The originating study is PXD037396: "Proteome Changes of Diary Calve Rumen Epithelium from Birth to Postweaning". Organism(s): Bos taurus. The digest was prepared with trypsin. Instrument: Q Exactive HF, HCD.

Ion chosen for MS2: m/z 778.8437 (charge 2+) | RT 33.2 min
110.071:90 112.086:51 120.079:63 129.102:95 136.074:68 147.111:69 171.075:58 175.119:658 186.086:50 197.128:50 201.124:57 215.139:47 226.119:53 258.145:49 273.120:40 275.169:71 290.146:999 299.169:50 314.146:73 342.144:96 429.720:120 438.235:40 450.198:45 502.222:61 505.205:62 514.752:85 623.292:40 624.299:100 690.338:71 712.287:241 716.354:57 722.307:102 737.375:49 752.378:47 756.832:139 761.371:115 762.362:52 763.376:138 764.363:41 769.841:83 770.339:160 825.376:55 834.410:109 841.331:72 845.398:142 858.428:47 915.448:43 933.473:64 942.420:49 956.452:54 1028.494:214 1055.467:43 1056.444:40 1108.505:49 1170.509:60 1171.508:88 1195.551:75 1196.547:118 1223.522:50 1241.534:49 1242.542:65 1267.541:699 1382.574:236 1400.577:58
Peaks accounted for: 175.12: y1 +R; 290.15: y2 +D; 502.22: y4 +PD; 716.35: y6 +IT; 845.40: y7 +E; 722.31: y12^2; 299.17: b3 +LGQ; 450.20: b4 +E[Cation:Na]; 712.29: b6 +FD; 841.33: b7 +E; 1055.47: b9 +IT; 1267.54: b11 +PD; 1382.57: b12 +D; 273.12: y2-NH3; 942.42: y8-H2O; 769.84: prec-H2O^2; 770.34: prec-NH3^2; 186.09: internal GQ; 197.13: internal IT-H2O; 215.14: internal IT; 112.09: imm R-NH3; 120.08: imm F
Potential peptides:
1. LGQEFDEITPDDR with a sodium ion in place of a proton (+21.982 Da); the site is not settled (0.90)
Protein: Fatty acid-binding protein, adipocyte (FABP4, P48035)
Neutral mass: 1555.673 Da